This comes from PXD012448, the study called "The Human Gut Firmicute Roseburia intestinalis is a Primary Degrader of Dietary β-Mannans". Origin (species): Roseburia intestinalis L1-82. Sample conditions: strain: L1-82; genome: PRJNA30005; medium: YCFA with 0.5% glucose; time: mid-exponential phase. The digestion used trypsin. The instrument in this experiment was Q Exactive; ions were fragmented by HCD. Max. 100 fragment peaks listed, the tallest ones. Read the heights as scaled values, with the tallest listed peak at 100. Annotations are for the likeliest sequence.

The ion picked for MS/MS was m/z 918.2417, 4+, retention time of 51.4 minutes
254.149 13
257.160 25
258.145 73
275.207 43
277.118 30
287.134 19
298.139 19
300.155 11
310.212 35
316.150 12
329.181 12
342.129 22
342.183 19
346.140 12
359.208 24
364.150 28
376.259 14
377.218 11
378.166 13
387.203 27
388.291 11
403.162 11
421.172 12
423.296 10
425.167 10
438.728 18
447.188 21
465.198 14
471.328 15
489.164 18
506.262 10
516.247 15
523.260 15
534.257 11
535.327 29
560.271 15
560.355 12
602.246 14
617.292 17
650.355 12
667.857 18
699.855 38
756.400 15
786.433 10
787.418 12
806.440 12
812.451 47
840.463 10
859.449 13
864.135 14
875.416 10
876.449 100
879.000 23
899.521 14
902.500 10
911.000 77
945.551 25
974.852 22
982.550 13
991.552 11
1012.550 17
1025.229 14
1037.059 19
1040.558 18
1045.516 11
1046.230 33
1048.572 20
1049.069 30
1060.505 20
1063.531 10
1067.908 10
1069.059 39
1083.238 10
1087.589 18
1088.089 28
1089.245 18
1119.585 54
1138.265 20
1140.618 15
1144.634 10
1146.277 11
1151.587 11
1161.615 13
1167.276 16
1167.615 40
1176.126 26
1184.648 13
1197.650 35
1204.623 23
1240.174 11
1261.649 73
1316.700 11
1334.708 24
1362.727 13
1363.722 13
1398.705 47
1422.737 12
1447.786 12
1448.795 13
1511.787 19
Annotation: 275.21 (y2+ +KK), 388.29 (y3+ +I), 535.33 (y4+ +M[Oxidation]), 650.36 (y5+ +D), 876.45 (y7+ +PE), 438.73 (y7++), 1204.62 (y11+), 1261.65 (y12+ +G), 1398.71 (y13+ +H), 699.86 (y13++), 1511.79 (y14+ +L), 756.40 (y14++), 911.00 (y17++ +PLV), 1040.56 (y19++ +QM), 1069.06 (y20++ +G), 1119.59 (y21++ +T), 1176.13 (y22++ +L), 1240.17 (y23++ +K), 974.85 (y27+++), 1012.55 (y28+++ +L), 1046.23 (y29+++ +T), 1089.25 (y30+++ +E), 1138.27 (y31+++ +F), 1167.28 (y32+++ +S), 258.15 (b3+ +GLS), 534.26 (b5+ +FE), 1063.53 (b10+), 471.33 (y4-CH4SO+), 812.45 (y7-CH4SO+), 982.55 (y9-CH4SO+), 1140.62 (y11-CH4SO+), 1197.65 (y12-CH4SO+), 1334.71 (y13-CH4SO+), 667.86 (y13-CH4SO++), 1447.79 (y14-CH4SO+), 879.00 (y17-CH4SO++), 1037.06 (y20-CH4SO++), 1087.59 (y21-CH4SO++), 1167.62 (y22-NH3++), 387.20 (b4-H2O+), 516.25 (b5-H2O+), 617.29 (b6-H2O+), 1045.52 (b10-H2O+), 506.26 (a5+), 257.16 (QK internal), 277.12 (FE internal), 287.13 (TGQ internal), 298.14 (LDS-H2O internal), 310.21 (PLV internal), 316.15 (LDS internal), 329.18 (SIQ internal), 342.13 (PED internal), 342.18 (MPL internal), 346.14 (SFE-H2O internal), 364.15 (SFE internal), 378.17 (FET internal), 423.30 (PLVL internal), 465.20 (SFET internal), 489.16 (PEDM[Oxidation] internal), 560.36 (PLVLH internal), 602.25 (PEDM[Oxidation]I internal), 1088.09 (y21-CH4SO++ iso1), 1448.80 (y14-CH4SO+ iso1)
Likeliest peptide: GLSFETLDSIQKLTGQMPLVLHGGTGIPEDM[Oxidation]IKK 0.99
Modified residues: oxidation on M31
Elemental formula: C162H269N41O51S2
Precursor mass error: +6.0 ppm
Source protein: Fructose-1,6-bisphosphate aldolase, class II (fba, C7G5D8)
Location: 186-219
Neutral mass: 3668.938 Da
Order not shown by the fragments: G1-L2, D8-I10, Q16-M17, P18-V20, G24-I27, P28-E29